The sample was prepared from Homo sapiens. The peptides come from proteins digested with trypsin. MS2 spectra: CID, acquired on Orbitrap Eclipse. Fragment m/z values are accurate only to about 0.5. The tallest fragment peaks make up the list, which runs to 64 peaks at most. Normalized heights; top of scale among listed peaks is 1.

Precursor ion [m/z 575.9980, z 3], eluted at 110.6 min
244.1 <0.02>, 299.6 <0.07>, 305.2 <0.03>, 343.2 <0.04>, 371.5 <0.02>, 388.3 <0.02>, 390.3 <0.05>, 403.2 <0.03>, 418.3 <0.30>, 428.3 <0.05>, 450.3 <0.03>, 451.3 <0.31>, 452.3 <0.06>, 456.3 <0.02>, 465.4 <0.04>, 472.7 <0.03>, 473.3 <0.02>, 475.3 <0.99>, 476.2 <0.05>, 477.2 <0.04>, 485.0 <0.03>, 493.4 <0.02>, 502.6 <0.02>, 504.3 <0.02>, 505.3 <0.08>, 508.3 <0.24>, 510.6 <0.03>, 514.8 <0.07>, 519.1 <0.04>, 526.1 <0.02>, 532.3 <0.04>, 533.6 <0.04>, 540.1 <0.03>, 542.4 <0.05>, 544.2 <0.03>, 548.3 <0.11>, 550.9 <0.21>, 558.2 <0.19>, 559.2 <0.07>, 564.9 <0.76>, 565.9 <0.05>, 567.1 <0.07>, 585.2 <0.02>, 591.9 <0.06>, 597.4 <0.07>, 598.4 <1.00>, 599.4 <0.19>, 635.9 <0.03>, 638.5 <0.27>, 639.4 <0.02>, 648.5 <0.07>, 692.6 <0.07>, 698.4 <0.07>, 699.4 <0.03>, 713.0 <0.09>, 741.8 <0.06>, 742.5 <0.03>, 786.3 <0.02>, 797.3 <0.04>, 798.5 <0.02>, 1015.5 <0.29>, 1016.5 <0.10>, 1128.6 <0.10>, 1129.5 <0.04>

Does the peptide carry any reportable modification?
Affirmative: oxidation on M8 and a TMTpro tag on K12.

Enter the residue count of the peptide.
12 amino acid residues.

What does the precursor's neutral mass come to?
Neutral mass: 1724.972 Da; formula: (m/z − 1.00728) × 3.

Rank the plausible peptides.
NEVLEIVM(+15.99)AIFK(+304.21)
How sure: secure, 99%

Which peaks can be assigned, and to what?
y1+ at 451.3, y2+ at 598.4, y6++ at 514.8, y8++ at 635.9, y9++ at 692.6, b2+ at 244.1, b3+ at 343.2, b4+ at 456.3, b5+ at 585.2, b6+ at 698.4, b9+ at 1015.5, b9++ at 508.3, b10+ at 1128.6, b10++ at 564.9, b11++ at 638.5, y1+ isotope at 452.3, y2+ isotope at 599.4, b6+ isotope at 699.4, b9+ isotope at 1016.5, b10+ isotope at 1129.5

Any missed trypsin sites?
Missed cleavages: none.

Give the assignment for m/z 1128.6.
Peak at m/z 1128.6, assigned b10+: the first 10 residues (NEVLEIVMAI), charge 1+.

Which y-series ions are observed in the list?
y1, y2, y6, y8 and y9.